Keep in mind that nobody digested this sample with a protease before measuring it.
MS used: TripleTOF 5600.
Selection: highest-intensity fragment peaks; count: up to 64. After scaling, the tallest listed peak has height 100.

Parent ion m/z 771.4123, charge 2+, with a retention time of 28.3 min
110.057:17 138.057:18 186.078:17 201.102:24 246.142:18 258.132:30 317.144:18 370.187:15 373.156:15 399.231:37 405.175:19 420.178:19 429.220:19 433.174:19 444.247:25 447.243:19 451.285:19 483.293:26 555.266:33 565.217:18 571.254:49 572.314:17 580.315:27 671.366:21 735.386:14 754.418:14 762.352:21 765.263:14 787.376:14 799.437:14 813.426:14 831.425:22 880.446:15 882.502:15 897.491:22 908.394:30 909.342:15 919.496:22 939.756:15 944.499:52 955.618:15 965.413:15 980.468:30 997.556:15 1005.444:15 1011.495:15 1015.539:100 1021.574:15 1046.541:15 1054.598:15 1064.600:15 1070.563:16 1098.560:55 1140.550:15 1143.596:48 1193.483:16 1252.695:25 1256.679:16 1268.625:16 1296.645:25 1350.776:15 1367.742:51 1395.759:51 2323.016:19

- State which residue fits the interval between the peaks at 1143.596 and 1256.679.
  Gap of 113.083 observed, consistent with residue mass 113.084 for leucine or isoleucine (L/I).

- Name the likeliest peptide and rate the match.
  1. DGLLQAGARLCPTVQ	confident

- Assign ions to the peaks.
  y10 1015.539
b11 1098.560
y9 944.499
b14 1395.759
a14 1367.742
y11 1143.596
b4 399.231
b6-18 580.315
y4 444.247
b13 1296.645
y2 246.142
y11^2 572.314
y12 1256.679
y10-18 997.556
b9 882.502
y7-17 799.437

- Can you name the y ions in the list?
  y2, y4, y9, y10, y11 and y12.